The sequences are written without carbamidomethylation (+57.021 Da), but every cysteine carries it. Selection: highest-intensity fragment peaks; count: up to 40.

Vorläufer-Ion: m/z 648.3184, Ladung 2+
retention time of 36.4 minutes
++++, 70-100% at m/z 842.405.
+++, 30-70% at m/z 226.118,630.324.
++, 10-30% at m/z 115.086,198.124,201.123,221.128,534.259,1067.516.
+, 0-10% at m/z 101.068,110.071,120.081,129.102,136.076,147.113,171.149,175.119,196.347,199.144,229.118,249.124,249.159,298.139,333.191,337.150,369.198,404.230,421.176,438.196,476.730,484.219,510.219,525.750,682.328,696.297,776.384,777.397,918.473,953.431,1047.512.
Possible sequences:
1. VEPQPDPEAWK [high]
PTMs: none
Molecular formula: C59H86N14O19
Theoretical neutral mass: 1294.6194 Da
Error: +2.2 ppm
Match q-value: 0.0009
Protein match: Uncharacterized protein (SMACR_01839, A0A8S9A0M4)
Protein positions: 333-343
Order taken from the database: V1-E2, P3-Q4, P5-D6, P7-E8
Ions assigned: y1-H2O 129.102, y1 147.113, internal PQ-CO 198.124, a2 201.123, internal PQ 226.118, b2 229.118, internal PEA 298.139, y2 333.191, y3 404.230, internal PQPD 438.196, y8-H2O^2+ 476.730, internal PEAW 484.219, internal PDPEA 510.219, y9-NH3^2+ 525.750, y9^2+ 534.259, y5 630.324, internal PDPEAW 696.297, y7 842.405, y8-NH3 953.431, y9 1067.516

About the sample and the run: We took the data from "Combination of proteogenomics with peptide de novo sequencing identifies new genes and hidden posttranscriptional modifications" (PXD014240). Taxonomy: Sordaria macrospora. Recorded for this sample: strain: R19027 (wild type); genotype: wild type; genome: PRJNA391581; material: mycelium; time: 7 days; medium: BMM liquid medium; method: trypsin digestion, pH 8. The proteins were cleaved with trypsin.